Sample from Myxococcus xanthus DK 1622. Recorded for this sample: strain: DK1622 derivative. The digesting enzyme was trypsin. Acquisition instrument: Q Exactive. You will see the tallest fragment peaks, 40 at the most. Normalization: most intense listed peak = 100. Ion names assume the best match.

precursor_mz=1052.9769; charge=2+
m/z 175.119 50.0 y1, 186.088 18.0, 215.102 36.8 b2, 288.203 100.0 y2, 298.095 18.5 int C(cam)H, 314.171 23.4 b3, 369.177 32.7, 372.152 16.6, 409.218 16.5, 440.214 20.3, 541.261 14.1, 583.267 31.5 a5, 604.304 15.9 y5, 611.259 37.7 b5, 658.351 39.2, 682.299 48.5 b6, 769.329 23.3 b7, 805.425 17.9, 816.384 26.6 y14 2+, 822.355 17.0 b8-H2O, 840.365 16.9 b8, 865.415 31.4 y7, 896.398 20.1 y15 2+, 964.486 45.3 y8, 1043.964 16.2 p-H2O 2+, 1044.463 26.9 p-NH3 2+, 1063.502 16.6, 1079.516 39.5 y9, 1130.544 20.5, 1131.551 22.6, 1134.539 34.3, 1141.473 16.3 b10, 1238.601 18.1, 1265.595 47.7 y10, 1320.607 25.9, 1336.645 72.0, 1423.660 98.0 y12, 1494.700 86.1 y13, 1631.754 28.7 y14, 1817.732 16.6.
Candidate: DVVC(cam)HASAWDVNFSNDLR - 99%
Error: -1.9 ppm; Matched intensity: 69%; Protein: Peptidyl-dipeptidase A (MXAN_3581, Q1D6F2); Order not fixed by the main ion series: D1-V2, N12-F13, S14-D16